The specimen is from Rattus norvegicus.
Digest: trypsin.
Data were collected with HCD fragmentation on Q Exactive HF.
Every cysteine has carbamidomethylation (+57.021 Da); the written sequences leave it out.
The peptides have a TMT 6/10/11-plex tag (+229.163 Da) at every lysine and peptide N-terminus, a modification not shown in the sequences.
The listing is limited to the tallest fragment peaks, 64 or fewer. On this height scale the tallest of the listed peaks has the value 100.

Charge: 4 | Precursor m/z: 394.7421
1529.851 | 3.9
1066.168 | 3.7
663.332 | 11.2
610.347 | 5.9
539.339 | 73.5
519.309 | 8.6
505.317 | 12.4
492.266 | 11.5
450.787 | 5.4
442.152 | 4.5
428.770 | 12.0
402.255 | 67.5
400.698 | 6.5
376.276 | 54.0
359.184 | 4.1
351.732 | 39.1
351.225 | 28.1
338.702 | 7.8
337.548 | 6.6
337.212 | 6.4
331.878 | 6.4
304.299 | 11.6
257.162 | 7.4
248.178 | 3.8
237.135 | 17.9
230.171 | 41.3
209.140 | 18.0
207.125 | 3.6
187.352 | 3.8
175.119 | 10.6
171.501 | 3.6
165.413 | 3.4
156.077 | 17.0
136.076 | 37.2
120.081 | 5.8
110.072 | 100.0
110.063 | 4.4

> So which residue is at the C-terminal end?
Lysine, symbol K.

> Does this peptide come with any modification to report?
Nope.

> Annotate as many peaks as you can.
376.28 is y1; 539.34 is y2; 338.70 is y3^2+; 351.73 is b2^2+; 402.26 is b3^2+; 519.31 is b5^2+; 110.07 is immonium H; 136.08 is immonium Y; 230.17 is whole tag

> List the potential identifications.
{"KDTPHYK": "almost certain"}

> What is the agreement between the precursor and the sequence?
We calculate m/z 394.7420, so the error is +0.2 ppm.

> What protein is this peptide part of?
Scribble planar cell polarity protein (Scrib, A0ABK0LKA1), residues 604 to 610 (not unique: other genes encoding it, 1).

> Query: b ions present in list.
b2, b3 and b5.